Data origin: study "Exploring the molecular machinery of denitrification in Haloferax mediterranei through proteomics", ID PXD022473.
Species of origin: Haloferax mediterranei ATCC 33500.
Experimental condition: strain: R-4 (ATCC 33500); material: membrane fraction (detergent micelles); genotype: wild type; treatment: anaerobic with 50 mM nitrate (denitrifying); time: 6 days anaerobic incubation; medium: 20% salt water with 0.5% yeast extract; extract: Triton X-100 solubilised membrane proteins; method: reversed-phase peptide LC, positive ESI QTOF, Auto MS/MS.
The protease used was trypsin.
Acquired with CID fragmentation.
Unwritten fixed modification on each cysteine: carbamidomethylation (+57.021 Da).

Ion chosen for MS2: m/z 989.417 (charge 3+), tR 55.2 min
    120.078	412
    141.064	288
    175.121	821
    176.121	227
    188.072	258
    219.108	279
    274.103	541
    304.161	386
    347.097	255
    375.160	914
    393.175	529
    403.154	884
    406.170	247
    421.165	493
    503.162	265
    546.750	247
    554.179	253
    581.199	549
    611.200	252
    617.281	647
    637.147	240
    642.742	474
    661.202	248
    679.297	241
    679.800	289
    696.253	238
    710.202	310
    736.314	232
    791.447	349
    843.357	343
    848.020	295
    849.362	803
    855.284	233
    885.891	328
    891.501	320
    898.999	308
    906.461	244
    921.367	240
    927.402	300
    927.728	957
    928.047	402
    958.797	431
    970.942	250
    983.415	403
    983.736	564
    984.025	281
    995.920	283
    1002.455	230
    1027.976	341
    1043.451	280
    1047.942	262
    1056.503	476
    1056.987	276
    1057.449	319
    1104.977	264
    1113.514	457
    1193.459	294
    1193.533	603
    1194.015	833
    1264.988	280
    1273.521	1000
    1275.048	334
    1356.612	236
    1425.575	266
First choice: ADSFCCGGGGGGLWLDHEEESKPSEER 99%
Mods: only the fixed ones
Explained intensity: 41%
Organism: Haloferax mediterranei
Assignments: [(175.12, "y1"), (274.10, "b3"), (304.16, "y2"), (393.18, "a4"), (403.15, "b4-H2O"), (421.17, "b4"), (581.20, "b5"), (617.28, "y5"), (736.31, "y12²⁺"), (855.28, "b8"), (885.89, "y14²⁺"), (970.94, "y16²⁺"), (983.42, "precursor-H2O³⁺"), (983.74, "precursor-NH3³⁺"), (1027.98, "y18²⁺"), (1056.50, "y19²⁺"), (1104.98, "y21-NH3²⁺"), (1113.51, "y21²⁺"), (1193.53, "y22²⁺"), (1273.52, "y23²⁺"), (1356.61, "y11")]